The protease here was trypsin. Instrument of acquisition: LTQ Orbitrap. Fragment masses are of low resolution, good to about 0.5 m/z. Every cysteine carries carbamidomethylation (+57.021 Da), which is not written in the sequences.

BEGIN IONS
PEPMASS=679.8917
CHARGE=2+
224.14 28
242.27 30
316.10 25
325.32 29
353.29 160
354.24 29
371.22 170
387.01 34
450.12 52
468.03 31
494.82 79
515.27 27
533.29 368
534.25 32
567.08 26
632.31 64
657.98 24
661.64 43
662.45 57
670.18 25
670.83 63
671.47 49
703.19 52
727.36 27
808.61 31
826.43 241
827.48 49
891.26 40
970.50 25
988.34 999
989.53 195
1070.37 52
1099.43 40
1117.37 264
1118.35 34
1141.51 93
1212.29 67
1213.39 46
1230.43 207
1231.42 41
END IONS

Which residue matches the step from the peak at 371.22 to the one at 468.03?
Difference 96.81, in line with proline (P) (residue mass 97.05).

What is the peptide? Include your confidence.
KLEPSTAVPFAAK (99%)

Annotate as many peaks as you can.
533.29: y5, 632.31: y6, 703.19: y7, 891.26: y9, 988.34: y10, 494.82: y10++, 1117.37: y11, 1230.43: y12, 371.22: b3, 468.03: b4, 727.36: b7, 826.43: b8, 1070.37: b10, 1141.51: b11, 1099.43: y11-H2O, 224.14: b2-H2O, 353.29: b3-H2O, 450.12: b4-H2O, 670.83: p-H2O++, 354.24: b3-H2O M+1, 534.25: y5 M+1, 827.48: b8 M+1, 989.53: y10 M+1, 1118.35: y11 M+1, 1231.42: y12 M+1

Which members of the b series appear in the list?
b3, b4, b7, b8, b10 and b11.

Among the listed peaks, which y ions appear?
y5, y6, y7, y9, y10, y11 and y12.

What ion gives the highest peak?
m/z 988.34 is identified as y10, representing the last 10 residues (PSTAVPFAAK), charge 1+.

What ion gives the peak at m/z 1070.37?
Ion: b10. m/z: 1070.37. Corresponds to the first 10 residues (KLEPSTAVPF), charge 1+.